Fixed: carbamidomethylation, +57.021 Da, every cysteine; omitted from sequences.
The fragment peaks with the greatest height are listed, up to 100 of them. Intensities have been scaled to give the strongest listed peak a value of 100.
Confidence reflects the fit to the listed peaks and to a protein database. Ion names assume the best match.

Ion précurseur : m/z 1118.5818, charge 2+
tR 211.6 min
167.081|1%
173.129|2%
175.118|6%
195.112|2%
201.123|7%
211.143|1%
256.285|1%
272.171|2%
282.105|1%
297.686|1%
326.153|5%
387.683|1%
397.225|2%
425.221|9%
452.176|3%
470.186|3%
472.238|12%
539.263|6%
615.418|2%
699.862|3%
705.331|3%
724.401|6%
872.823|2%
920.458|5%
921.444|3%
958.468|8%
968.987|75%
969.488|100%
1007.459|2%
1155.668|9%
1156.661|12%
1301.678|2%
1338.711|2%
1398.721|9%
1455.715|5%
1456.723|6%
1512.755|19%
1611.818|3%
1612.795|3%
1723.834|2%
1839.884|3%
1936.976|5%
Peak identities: 175.12 y1, 705.33 y7, 958.47 y10, 1301.68 y13, 1398.72 y14, 699.86 y14(2+), 1455.72 y15, 1512.76 y16, 1611.82 y17, 1839.88 y19, 920.46 y19(2+), 1936.98 y20, 968.99 y20(2+), 201.12 b2, 724.40 b7, 173.13 a2, 195.11 internal-PP, 326.15 internal-PPM, 425.22 internal-VPPM, 539.26 internal-PPMVGG, 969.49 y20(2+) 13C, 1456.72 y15 13C
First choice: TVVPPMVGGPPFVGPVGFGPGDR
Confidence: confident
Molecular formula: C104H158N26O27S
Mass error: -0.9 ppm
Protein: RNA-binding protein 42 (RBM42, Q9BTD8)
Location: 108-130
Precursor neutral mass: 2235.149 Da

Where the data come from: The sample is from Homo sapiens. Recorded for this sample: strain: K562; treatment: none (nuclear proteome); extract: nuclear extract, FASP digest; method: label-free, UPS2 spike-in. The data were collected using HCD fragmentation.